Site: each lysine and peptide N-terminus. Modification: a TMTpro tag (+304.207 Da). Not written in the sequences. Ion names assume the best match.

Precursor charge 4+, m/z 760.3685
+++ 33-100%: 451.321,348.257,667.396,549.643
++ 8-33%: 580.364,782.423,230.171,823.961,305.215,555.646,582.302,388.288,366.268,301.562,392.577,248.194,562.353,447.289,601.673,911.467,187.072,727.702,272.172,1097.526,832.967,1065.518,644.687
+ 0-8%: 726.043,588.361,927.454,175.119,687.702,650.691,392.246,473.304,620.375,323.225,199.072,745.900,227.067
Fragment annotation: 451.321 y1, 580.364 y2, 667.396 y3, 782.423 y4, 911.467 y5, 1097.526 y7, 392.246 b1, 562.353 y2-H2O, 447.289 b3-H3PO4²⁺, 305.215 cleaved tag
Potential peptides: {"SKS[+79.9663]GRS[+79.9663]LNEDVGEEDSEK": 0.80, "S[+79.9663]KSGRS[+79.9663]LNEDVGEEDSEK": 0.10}
Same sequence; the site is what is uncertain.
Protein: Regulator of G-protein signaling 12 (Rgs12, Q8CGE9) | Residues: 874-891 | Precursor neutral mass: 3037.445 Da

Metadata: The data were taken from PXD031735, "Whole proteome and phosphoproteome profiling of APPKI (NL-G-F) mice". Biological source: Mus musculus. Sample details: material: brain. Peptides were generated by digestion with trypsin. Setup: Q Exactive HF, HCD.